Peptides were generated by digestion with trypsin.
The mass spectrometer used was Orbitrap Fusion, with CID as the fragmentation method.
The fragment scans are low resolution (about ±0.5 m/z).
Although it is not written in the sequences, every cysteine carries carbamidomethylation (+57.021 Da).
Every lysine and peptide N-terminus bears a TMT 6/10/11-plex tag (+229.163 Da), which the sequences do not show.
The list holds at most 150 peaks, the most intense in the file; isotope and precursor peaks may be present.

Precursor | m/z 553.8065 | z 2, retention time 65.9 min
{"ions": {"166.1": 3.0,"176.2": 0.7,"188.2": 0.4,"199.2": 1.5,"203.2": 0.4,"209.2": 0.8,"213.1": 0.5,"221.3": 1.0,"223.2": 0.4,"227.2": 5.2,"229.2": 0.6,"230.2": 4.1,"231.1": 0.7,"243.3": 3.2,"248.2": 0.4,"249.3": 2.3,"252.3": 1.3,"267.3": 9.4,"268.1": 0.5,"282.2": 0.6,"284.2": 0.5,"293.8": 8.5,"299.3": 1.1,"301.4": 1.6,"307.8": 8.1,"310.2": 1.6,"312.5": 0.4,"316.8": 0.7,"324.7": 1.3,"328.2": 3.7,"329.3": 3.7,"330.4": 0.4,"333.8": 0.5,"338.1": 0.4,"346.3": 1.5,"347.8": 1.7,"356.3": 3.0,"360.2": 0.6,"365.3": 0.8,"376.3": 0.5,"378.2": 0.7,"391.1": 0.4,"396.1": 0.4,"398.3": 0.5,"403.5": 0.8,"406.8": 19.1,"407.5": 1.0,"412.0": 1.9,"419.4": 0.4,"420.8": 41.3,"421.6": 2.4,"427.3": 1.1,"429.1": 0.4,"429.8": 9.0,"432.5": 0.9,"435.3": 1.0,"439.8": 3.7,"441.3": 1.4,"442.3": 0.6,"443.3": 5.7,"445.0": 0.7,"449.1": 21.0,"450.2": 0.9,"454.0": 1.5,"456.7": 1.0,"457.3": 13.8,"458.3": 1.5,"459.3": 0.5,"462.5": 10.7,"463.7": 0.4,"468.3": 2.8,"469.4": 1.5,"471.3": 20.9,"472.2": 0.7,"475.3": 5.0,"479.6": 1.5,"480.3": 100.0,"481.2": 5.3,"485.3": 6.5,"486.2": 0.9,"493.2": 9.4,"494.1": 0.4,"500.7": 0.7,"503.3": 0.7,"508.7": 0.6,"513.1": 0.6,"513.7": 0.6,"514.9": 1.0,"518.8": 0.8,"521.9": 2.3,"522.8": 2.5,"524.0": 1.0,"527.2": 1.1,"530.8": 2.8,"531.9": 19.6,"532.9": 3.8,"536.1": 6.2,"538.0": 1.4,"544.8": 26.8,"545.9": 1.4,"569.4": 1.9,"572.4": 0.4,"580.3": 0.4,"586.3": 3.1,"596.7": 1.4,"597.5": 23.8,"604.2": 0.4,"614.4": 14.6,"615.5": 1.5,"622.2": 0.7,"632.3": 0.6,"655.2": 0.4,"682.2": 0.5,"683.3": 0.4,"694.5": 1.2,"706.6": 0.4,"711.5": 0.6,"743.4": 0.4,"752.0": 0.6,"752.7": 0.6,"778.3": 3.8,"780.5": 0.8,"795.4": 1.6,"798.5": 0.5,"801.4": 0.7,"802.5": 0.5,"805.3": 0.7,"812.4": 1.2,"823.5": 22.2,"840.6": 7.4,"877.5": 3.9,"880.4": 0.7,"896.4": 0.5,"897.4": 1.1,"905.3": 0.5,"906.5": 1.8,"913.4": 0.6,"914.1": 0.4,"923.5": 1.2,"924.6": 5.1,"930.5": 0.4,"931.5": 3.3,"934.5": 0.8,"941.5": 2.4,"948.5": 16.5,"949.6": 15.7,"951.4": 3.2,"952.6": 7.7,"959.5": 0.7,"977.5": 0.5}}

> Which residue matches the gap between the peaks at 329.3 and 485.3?
Delta = 156.0; match: arginine (R) (residue mass 156.1).

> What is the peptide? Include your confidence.
VREPETF
ID confidence: secure, 99%

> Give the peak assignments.
166.1: y1, 267.3: y2, 329.3: b1, 420.8: b5²⁺, 457.3: a2, 468.3: b2-NH3, 471.3: b6²⁺, 475.3: y4-H2O, 485.3: b2, 486.2: b2 iso1, 493.2: y4, 494.1: y4 iso1, 544.8: prec-H2O²⁺, 586.3: a3, 597.5: b3-NH3, 614.4: b3, 615.5: b3 iso1, 778.3: y6, 823.5: b5-NH3, 840.6: b5, 924.6: b6-NH3, 941.5: b6